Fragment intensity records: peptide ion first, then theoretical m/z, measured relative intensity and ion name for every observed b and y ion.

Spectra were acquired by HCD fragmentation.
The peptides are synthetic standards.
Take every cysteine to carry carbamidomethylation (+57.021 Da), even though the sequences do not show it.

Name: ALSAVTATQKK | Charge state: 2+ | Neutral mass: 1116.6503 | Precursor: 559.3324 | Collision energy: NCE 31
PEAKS
147.113; 6 "y1",
185.128; 44 "b2",
272.160; 15 "b3",
275.208; 8 "y2",
338.703; 2 "y6++",
343.198; 14 "b4",
388.237; 10 "y7++",
403.266; 4 "y3",
423.756; 10 "y8++",
442.266; 7 "b5",
467.272; 76 "y9++",
504.314; 13 "y4",
523.814; 16 "y10++",
543.314; 2 "b6",
575.351; 21 "y5",
676.399; 84 "y6",
775.467; 46 "y7",
846.504; 26 "y8",
933.536; 100 "y9",
1046.620; 1 "y10"

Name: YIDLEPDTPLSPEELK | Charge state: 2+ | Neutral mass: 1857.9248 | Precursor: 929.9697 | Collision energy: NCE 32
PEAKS
147.113; 3 "y1",
260.197; 4 "y2",
277.155; 26 "b2",
389.239; 3 "y3",
392.182; 100 "b3",
456.755; 2 "y8++",
505.266; 9 "b4",
507.279; 2 "y9++",
518.282; 2 "y4",
613.319; 5 "y11++",
615.335; 60 "y5",
634.308; 7 "b5",
702.367; 23 "y6",
815.451; 3 "y7",
912.504; 36 "y8",
1013.551; 19 "y9",
1128.578; 5 "y10",
1225.631; 86 "y11",
1354.674; 7 "y12",
1467.758; 2 "y13",
1582.785; 4 "y14"

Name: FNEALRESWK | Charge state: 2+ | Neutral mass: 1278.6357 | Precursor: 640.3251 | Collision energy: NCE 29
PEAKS
147.113; 87 "y1",
262.119; 86 "b2",
333.192; 37 "y2",
391.161; 33 "b3",
420.224; 29 "y3",
445.248; 13 "y7++",
462.198; 12 "b4",
474.233; 6 "b8++",
509.769; 31 "y8++",
549.267; 19 "y4",
566.791; 100 "y9++",
575.282; 2 "b5",
705.368; 33 "y5",
731.383; 14 "b6",
818.452; 41 "y6",
860.426; 31 "b7",
889.489; 75 "y7",
947.458; 61 "b8",
1018.532; 88 "y8",
1132.575; 30 "y9",
1133.537; 85 "b9"

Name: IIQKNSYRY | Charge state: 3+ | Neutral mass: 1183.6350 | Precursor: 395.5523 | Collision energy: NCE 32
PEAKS
182.081; 7 "y1",
227.175; 11 "b2",
294.642; 1 "y4++",
338.182; 28 "y2",
355.234; 1 "b3",
415.711; 31 "y6++",
479.741; 9 "y7++",
501.246; 24 "y3",
536.283; 11 "y8++",
588.278; 50 "y4",
702.321; 100 "y5",
830.416; 68 "y6",
958.474; 11 "y7"

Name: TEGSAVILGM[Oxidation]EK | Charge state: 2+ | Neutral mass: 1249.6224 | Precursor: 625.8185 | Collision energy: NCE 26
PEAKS
147.113; 2 "y1",
231.098; 73 "b2",
276.155; 2 "y2",
288.119; 16 "b3",
375.151; 11 "b4",
423.191; 5 "y3",
446.188; 13 "b5",
480.212; 50 "y4",
510.773; 2 "y10++",
545.257; 17 "b6",
575.295; 3 "y11++",
593.296; 48 "y5",
658.341; 9 "b7",
706.380; 75 "y6",
771.425; 5 "b8",
805.449; 47 "y7",
876.486; 28 "y8",
963.518; 17 "y9",
975.482; 2 "b10",
1020.539; 100 "y10",
1104.524; 3 "b11",
1149.582; 2 "y11"

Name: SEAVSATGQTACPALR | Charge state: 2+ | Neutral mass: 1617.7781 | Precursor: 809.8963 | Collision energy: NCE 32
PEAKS
175.119; 13 "y1",
217.082; 54 "b2",
288.119; 96 "b3",
359.240; 2 "y3",
387.187; 10 "b4",
456.293; 35 "y4",
474.219; 5 "b5",
545.257; 3 "b6",
616.324; 23 "y5",
687.361; 23 "y6",
788.408; 36 "y7",
916.467; 17 "y8",
973.488; 70 "y9",
1074.536; 70 "y10",
1145.573; 40 "y11",
1232.605; 100 "y12",
1331.674; 9 "y13",
1402.711; 4 "y14"

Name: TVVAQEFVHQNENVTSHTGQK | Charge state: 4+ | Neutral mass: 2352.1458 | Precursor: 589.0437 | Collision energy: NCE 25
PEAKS
147.113; 2 "y1",
201.123; 45 "b2",
300.192; 7 "b3",
371.229; 2 "b4",
379.693; 2 "y7++",
433.241; 2 "y4",
486.249; 2 "y9++",
493.903; 2 "y13+++",
570.299; 2 "y5",
575.948; 2 "y15+++",
607.792; 2 "y11++",
618.962; 4 "y16+++",
657.331; 4 "y6",
661.649; 12 "y17+++",
671.821; 2 "y12++",
685.328; 39 "y18+++",
691.839; 2 "b12++",
718.351; 100 "y19+++",
740.350; 9 "y13++",
751.373; 1 "y20+++",
758.379; 12 "y7",
789.885; 5 "y14++",
857.448; 2 "y8",
863.419; 7 "y15++",
927.940; 11 "y16++",
971.490; 3 "y9",
991.969; 7 "y17++",
1027.488; 4 "y18++"

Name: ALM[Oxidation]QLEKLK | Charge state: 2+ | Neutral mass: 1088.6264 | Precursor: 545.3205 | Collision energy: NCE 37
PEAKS
147.113; 76 "y1",
185.128; 100 "b2",
260.197; 53 "y2",
332.164; 30 "b3",
379.742; 7 "y6++",
388.292; 62 "y3",
453.260; 42 "y7++",
460.222; 14 "b4",
509.802; 20 "y8++",
517.334; 58 "y4",
573.307; 12 "b5",
630.419; 81 "y5",
702.349; 2 "b6",
758.477; 66 "y6",
905.512; 62 "y7"

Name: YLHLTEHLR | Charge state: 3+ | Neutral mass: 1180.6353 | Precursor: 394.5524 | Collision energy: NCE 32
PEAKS
175.119; 32 "y1",
213.135; 20 "y3++",
277.155; 3 "b2",
277.656; 2 "y4++",
288.203; 39 "y2",
328.180; 11 "y5++",
384.722; 11 "y6++",
414.214; 13 "b3",
425.262; 41 "y3",
453.251; 46 "y7++",
509.793; 3 "y8++",
527.298; 2 "b4",
554.305; 23 "y4",
655.352; 100 "y5",
768.436; 73 "y6",
905.495; 1 "y7"

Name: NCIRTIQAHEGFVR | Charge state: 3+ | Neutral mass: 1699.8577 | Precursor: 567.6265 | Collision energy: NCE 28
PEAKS
175.119; 24 "y1",
275.081; 21 "b2",
372.693; 57 "y6++",
408.212; 21 "y7++",
443.732; 19 "b7++",
472.241; 5 "y8++",
478.277; 63 "y4",
547.780; 35 "b9++",
607.320; 100 "y5",
612.301; 40 "b10++",
640.812; 6 "b11++",
645.314; 6 "b5",
657.357; 13 "y11++",
713.899; 39 "y12++",
744.379; 50 "y6",
758.398; 17 "b6",
763.880; 13 "b13++",
793.915; 17 "y13++",
815.416; 31 "y7",
886.456; 20 "b7",
943.474; 10 "y8",
957.493; 68 "b8"

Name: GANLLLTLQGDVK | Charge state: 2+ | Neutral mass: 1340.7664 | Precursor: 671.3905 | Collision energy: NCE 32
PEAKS
129.066; 9 "b2",
147.113; 7 "y1",
243.109; 66 "b3",
246.181; 17 "y2",
356.193; 40 "b4",
361.208; 5 "y3",
418.230; 22 "y4",
469.277; 18 "b5",
546.288; 17 "y5",
582.361; 5 "b6",
659.372; 23 "y6",
683.409; 1 "b7",
760.420; 64 "y7",
873.504; 100 "y8",
986.588; 58 "y9",
1099.672; 8 "y10"

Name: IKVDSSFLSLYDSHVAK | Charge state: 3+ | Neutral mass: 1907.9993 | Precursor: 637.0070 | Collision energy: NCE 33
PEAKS
147.113; 10 "y1",
218.150; 12 "y2",
242.186; 16 "b2",
317.218; 10 "y3",
341.255; 10 "b3",
410.203; 16 "y7++",
454.277; 11 "y4",
456.282; 6 "b4",
466.745; 6 "y8++",
541.309; 36 "y5",
543.314; 2 "b5",
630.346; 14 "b6",
656.336; 56 "y6",
777.414; 43 "b7",
796.901; 2 "b14++",
819.400; 100 "y7",
834.417; 3 "y15++",
846.436; 6 "b15++",
890.498; 9 "b8",
898.465; 3 "y16++",
932.484; 32 "y8",
977.530; 19 "b9",
1019.516; 76 "y9",
1090.614; 5 "b10",
1132.600; 15 "y10",
1279.668; 5 "y11",
1455.737; 2 "b13"